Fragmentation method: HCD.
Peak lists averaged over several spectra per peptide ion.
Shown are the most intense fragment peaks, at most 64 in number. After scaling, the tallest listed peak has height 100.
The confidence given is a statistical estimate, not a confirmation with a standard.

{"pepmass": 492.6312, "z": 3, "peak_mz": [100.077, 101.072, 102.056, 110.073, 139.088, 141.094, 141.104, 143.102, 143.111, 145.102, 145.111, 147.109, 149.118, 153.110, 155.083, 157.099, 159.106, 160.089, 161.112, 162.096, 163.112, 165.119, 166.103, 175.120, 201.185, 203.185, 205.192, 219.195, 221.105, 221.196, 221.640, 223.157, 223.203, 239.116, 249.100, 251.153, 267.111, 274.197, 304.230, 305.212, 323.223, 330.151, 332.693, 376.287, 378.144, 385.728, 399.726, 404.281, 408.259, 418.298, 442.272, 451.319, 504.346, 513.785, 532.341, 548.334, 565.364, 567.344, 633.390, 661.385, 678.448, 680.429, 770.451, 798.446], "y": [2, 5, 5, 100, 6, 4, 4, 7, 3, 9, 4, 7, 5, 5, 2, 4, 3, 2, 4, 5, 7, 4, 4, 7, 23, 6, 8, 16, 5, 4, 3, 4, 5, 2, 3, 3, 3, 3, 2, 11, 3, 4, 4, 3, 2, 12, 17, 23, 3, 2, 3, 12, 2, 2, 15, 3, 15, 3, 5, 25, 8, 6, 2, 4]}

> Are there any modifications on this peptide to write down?
Yes, specifically an iTRAQ 8-plex tag on the N-terminus and an iTRAQ 8-plex tag on K7.

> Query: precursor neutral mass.
Neutral mass: 1474.872 Da; formula: (m/z − 1.00728) × 3.

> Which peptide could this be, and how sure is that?
1) (+304.21)-VQEHLNK(+304.21) (99%)

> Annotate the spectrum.
imm Q at 101.072, imm E at 102.056, imm H at 110.073, int. HL-CO at 223.157, int. EH-CO at 239.116, int. EH-H2O at 249.100, int. HL at 251.153, int. EH at 267.111, intact tag at 305.212, a1 at 376.287, b4 2+ at 399.726, b1 at 404.281, y4 2+ at 408.259, y1 at 451.319, a2 at 504.346, b2 at 532.341, y2-NH3 at 548.334, y2 at 565.364, a3 at 633.390, b3 at 661.385, y3 at 678.448, a4 at 770.451, b4 at 798.446

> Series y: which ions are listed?
y1, y2, y3 and y4.

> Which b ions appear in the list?
b1, b2, b3 and b4.

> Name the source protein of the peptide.
Potassium binding protein Kbp (kbp, P0ADE6), residues 31 to 37.

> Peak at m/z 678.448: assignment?
m/z: 678.448 | Ion: y3 | Description: the last 3 residues (LNK), charge 1+